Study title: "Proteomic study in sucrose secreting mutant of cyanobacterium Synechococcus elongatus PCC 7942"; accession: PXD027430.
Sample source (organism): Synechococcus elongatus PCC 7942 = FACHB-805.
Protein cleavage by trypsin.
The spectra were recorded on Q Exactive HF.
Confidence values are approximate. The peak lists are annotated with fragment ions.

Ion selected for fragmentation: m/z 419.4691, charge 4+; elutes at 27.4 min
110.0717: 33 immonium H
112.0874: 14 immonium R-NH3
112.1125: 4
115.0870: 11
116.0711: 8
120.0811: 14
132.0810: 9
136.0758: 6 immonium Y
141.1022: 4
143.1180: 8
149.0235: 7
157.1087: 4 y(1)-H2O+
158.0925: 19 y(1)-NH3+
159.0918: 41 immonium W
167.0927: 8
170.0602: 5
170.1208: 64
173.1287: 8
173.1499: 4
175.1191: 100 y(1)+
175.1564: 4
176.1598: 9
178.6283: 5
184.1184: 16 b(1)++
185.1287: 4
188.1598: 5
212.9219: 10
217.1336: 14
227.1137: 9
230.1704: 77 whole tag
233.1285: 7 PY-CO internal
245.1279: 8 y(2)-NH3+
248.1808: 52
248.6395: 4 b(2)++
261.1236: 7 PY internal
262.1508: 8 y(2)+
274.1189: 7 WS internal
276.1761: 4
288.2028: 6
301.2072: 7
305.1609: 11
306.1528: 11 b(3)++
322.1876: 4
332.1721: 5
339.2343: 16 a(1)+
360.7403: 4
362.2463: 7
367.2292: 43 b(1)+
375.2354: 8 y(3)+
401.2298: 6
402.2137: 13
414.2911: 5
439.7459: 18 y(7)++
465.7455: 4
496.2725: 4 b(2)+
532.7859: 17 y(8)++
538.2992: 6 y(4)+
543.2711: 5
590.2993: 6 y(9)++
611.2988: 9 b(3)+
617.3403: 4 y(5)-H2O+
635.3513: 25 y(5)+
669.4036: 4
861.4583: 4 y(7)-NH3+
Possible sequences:
- (tmt)-HEDWSRPYLSR [0.99]
PTMs: a TMT 6/10/11-plex tag on the N-terminus | Molecular formula: C72[13C]4H112N21[15N]O21 | Mass error: -0.2 ppm | Bonds covered: 9 of 10 | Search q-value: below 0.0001